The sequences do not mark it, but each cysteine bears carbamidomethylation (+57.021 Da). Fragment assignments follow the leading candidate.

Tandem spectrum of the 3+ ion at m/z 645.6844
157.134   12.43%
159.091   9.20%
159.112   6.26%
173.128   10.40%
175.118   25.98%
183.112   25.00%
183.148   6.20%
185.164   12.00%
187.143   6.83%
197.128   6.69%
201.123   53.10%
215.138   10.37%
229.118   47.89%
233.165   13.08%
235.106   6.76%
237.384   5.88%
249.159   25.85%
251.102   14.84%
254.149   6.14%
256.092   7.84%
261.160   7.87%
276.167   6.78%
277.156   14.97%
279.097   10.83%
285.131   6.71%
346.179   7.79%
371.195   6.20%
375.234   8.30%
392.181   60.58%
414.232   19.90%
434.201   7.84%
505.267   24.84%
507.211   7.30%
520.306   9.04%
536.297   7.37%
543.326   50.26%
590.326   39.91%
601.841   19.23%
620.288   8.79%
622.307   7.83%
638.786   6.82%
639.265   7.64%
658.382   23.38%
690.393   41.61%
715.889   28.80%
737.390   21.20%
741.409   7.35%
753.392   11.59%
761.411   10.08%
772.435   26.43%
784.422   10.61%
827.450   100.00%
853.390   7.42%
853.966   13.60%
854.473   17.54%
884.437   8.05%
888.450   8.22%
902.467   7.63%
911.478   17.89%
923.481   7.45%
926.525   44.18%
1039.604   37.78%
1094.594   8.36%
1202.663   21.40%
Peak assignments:
y1 +R	175.118
y2 +T	276.167
y5 +PVA	543.326
y6 +F	690.393
y7 +H	827.450
y7(2+)	414.232
y8 +V	926.525
y9 +L	1039.604
y9(2+)	520.306
y10 +Y	1202.663
y10(2+)	601.841
y11(2+) +L	658.382
y12(2+) +D	715.889
y13(2+) +L	772.435
y14(2+) +Y	853.966
y15(2+) +D	911.478
b2 +LD	229.118
b3 +Y	392.181
b4 +L	505.267
b5 +D	620.288
y15-H2O(2+)	902.467
a2	201.123
internal PV	197.128
internal YL-CO	249.159
internal DY-CO	251.102
internal YL	277.156
internal DY	279.097
internal DYLD	507.211
y14(2+)+i	854.473
Candidate: LDYLDLYLVHFPVATR
Match probability: 99%
Modified residues: none
Calculated monoisotopic mass: 1934.0302 Da
Precursor mass error: +0.6 ppm
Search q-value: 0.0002

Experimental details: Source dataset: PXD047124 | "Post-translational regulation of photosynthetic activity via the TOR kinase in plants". Organism(s): Nicotiana benthamiana. Experimental condition: material: leaf; treatment: biotin labelling; time: 30 min; extract: streptavidin enrichment of biotinylated proteins. Proteolysis: trypsin. For these measurements the instrument was Q Exactive and fragmentation was done by HCD.